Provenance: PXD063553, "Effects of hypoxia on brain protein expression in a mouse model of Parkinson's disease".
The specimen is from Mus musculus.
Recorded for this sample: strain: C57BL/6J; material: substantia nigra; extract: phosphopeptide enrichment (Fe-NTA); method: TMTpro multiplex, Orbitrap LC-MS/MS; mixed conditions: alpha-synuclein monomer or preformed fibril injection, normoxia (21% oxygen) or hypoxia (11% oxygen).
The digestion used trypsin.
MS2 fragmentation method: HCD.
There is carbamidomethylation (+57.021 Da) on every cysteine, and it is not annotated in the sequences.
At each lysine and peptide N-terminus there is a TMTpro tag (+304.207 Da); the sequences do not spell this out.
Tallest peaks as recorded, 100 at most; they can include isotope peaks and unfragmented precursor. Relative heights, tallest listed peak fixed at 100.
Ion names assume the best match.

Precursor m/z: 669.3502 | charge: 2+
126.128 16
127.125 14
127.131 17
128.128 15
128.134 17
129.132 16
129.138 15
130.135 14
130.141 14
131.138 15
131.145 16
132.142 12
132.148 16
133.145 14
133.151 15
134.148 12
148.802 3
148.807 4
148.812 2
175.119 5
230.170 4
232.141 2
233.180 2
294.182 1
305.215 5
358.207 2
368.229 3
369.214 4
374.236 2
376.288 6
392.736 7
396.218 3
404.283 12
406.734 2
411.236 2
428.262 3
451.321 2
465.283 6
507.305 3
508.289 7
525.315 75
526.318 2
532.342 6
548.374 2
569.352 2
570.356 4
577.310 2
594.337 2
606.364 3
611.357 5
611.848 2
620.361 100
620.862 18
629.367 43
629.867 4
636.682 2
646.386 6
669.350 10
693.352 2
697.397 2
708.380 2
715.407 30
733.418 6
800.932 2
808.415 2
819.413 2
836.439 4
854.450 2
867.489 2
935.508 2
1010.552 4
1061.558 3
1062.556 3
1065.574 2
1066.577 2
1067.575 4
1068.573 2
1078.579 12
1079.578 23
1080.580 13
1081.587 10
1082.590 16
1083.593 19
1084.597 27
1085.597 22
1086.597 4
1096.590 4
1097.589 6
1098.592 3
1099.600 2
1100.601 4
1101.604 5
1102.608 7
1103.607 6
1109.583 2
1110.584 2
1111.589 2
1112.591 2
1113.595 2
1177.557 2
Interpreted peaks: 620.361 parent-H3PO4++; 525.315 y5; 715.407 b4-H3PO4; 620.862 parent-H3PO4++ iso1; 128.134 reporter; 127.131 reporter; 126.128 reporter; 131.145 reporter; 129.132 reporter; 132.148 reporter; 133.151 reporter; 131.138 reporter; 128.128 reporter; 129.138 reporter; 133.145 reporter; 130.135 reporter; 130.141 reporter; 127.125 reporter; 404.283 b1; 134.148 reporter; 132.142 reporter; 669.350 parent++; 508.289 y5-NH3; 532.342 b2; 646.386 b3; 376.288 a1; 175.119 y1; 305.215 whole tag; 836.439 y8-H3PO4; 428.262 y4; 232.141 y2; 708.380 y7-H3PO4; 594.337 y6-H3PO4; 526.318 y5 iso1; 411.236 y4-NH3; 294.182 int(PPV)
Putative IDs:
* VQNS(ph)PPVGR 99%
Chemical formula: C48[13C]7H94N15[15N]2O19P | Mass error: +2.5 ppm | Explained intensity: 61% | Backbone bonds with an ion: 7 of 8 | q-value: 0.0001 | Protein match: Transforming acidic coiled-coil-containing protein 2 (Tacc2, Q9JJG0) | Residues whose order the peaks leave open: P6-V7